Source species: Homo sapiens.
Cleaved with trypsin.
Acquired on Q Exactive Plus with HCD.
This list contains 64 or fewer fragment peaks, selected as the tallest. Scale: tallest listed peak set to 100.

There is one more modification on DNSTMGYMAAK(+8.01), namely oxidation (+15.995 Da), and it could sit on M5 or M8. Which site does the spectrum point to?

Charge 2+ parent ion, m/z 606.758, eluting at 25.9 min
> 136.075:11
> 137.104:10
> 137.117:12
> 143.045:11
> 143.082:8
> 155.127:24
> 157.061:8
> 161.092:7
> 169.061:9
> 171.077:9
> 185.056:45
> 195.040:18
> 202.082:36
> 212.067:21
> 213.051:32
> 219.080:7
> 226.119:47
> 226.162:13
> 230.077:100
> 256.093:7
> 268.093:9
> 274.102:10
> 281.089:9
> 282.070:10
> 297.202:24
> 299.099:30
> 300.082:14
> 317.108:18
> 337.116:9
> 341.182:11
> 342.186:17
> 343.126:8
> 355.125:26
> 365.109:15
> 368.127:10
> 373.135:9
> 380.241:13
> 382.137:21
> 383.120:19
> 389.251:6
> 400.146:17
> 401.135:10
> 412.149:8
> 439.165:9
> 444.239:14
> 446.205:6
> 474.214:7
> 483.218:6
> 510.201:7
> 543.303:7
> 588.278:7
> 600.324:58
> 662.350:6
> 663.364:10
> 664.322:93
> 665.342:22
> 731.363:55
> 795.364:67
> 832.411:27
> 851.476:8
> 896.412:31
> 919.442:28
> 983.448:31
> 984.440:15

ion(s): y4 at 444.239 and y6 at 664.322 | fits: M8 | does not fit: M5. The modification lies on M8, hence DNSTMGYM(+15.99)AAK(+8.01).

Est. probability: 99%
Annotated peaks: 155.127: y1, 226.162: y2, 297.202: y3, 444.239: y4, 664.322: y6, 795.364: y7, 896.412: y8, 983.448: y9, 230.077: b2, 317.108: b3, 137.117: y1-H2O, 380.241: y4-CH4SO, 543.303: y5-CH4SO, 600.324: y6-CH4SO, 731.363: y7-CH4SO, 832.411: y8-CH4SO, 919.442: y9-CH4SO, 483.218: y9-H2O++, 212.067: b2-H2O, 213.051: b2-NH3, 299.099: b3-H2O, 300.082: b3-NH3, 400.146: b4-H2O, 401.135: b4-NH3, 202.082: a2, 143.082: int. AA, 219.080: int. M(+15.99)A, 368.127: int. GYM(+15.99), 439.165: int. GYM(+15.99)A, 136.075: immonium Y